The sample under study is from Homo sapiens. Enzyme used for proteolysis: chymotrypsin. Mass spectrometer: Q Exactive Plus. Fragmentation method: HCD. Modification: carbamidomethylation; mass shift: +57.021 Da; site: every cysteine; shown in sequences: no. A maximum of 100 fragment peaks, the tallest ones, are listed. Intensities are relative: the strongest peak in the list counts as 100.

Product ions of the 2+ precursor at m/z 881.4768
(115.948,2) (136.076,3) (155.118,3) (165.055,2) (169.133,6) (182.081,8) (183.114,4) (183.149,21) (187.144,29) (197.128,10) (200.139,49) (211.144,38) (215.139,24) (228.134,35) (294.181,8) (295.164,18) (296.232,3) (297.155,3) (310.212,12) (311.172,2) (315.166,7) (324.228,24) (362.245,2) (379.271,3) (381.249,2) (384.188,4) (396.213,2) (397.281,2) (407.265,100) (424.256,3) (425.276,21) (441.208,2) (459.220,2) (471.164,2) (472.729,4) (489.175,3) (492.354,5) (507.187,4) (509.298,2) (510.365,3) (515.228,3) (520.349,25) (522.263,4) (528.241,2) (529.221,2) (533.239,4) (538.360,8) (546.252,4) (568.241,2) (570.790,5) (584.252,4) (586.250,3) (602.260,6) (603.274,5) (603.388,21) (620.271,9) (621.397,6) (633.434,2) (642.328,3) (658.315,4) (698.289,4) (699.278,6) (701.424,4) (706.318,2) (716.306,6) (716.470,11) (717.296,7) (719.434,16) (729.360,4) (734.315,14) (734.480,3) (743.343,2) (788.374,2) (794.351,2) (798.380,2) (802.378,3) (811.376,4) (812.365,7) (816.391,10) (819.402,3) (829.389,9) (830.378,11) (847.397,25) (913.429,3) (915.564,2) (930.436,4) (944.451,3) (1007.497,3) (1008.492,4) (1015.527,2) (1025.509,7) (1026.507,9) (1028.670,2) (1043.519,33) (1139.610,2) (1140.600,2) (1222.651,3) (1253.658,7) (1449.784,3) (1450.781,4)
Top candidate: NISSGSGMLPVPLLTIY (high, 99%)
Formula: C80H132N18O24S; Calculated mass: 1760.9383 Da; Matched intensity: 60%; Bonds covered: 13 of 16; Protein's organism: Homo sapiens; Precursor neutral mass: 1760.939 Da; Order not shown by the fragments: N1-I2, S4-G5, P12-L13
Fragment annotation: 136.076 Y immonium; 182.081 y1; 200.139 a2; 228.134 b2; 294.181 PVP internal; 295.164 y2; 297.155 b3-H2O; 310.212 LPV internal; 315.166 b3; 324.228 PLL internal; 384.188 b4-H2O; 396.213 y3; 407.265 LPVP internal; 425.276 PLLT internal; 441.208 b5-H2O; 459.220 b5; 509.298 y4; 520.349 PVPLL internal; 528.241 b6-H2O; 529.221 b6-NH3; 538.360 PLLTI internal; 546.252 b6; 586.250 b7-NH3; 603.274 b7; 621.397 PVPLLT internal; 701.424 y6-H2O; 706.318 a8; 716.306 b8-H2O; 719.434 y6; 734.315 b8; 819.402 a9; 829.389 b9-H2O; 830.378 b9-NH3; 847.397 b9; 915.564 y8; 944.451 b10; 1015.527 a11; 1025.509 b11-H2O; 1043.519 b11; 1253.658 b13; 1449.784 b15-H2O; 1450.781 b15-H2O isotope